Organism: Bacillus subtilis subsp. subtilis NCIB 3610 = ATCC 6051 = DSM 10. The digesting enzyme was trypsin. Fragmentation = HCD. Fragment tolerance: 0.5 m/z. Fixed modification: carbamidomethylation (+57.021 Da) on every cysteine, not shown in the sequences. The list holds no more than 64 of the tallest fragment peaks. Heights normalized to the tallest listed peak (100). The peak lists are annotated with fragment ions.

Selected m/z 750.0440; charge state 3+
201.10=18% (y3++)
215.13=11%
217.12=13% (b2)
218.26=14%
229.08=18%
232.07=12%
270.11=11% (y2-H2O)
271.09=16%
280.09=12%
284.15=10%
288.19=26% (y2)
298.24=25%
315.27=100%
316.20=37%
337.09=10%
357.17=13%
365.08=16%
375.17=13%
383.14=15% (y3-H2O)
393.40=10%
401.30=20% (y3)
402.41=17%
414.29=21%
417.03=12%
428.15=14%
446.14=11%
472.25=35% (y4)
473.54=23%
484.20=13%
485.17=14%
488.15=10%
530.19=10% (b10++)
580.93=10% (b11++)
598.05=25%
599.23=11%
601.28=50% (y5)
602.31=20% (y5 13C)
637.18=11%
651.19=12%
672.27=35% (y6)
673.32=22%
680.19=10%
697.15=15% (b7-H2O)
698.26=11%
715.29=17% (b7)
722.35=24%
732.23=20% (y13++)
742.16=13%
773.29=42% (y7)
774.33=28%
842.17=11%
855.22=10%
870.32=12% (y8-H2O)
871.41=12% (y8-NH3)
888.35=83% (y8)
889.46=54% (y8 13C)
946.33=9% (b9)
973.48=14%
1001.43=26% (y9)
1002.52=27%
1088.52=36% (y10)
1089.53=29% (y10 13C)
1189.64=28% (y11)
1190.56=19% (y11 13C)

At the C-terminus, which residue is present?
Arginine (R).

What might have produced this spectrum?
ESVENGVACLTSLDTAEAILR (confident, 99%)

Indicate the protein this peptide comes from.
Carbamoyl phosphate synthase pyrimidine-specific large chain (pyrAB, P25994), residues 1026 to 1046.

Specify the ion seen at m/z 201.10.
The identity of the m/z 201.10 peak is y3++: the last 3 residues (ILR), charge 2+.

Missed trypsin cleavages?
No site was missed.